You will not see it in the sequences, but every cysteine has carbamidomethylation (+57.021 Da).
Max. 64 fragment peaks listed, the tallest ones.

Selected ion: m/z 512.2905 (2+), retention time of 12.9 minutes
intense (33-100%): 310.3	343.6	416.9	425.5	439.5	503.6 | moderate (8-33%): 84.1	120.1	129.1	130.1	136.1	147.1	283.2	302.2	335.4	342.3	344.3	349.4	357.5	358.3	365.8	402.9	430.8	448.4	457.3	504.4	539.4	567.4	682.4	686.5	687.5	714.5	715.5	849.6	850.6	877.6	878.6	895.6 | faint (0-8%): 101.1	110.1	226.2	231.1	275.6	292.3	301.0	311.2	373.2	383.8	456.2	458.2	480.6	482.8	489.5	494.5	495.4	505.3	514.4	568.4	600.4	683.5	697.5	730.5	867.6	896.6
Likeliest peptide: RGKPQFYK [99%]
PTMs: none | Elemental formula: C48H74N14O11 | Calculated monoisotopic mass: 1022.5661 Da | Precursor mass error: +0.3 ppm | Share of listed intensity explained: 40% | Backbone bonds with an ion: 5 of 7 | Protein: Micronemal protein 4 (MIC4, Q9XZH7) | Location: 470-477 | Observed mass: 1022.566 Da
Fragment matches: F immonium 120.1, a1 or y1-H2O 129.1, Y immonium 136.1, y1 147.1, y2-H2O 292.3, y2 310.3, b3 342.3, b4 or b7^2+ 439.5, y3 457.3, y3 iso1 458.2, prec-H2O^2+ 503.6, a5 539.4, b5 567.4, y5 682.4, y5 iso1 683.5, a6 686.5, b6-NH3 697.5, b6 714.5, b6 iso1 715.5, y7 867.6, b7 877.6, b7 iso1 878.6

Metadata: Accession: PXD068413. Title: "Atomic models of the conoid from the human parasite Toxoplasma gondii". The specimen is from Toxoplasma gondii. The digestion used trypsin. Instrument: Orbitrap Eclipse. MS2 resolution: low (0.5 m/z tolerance).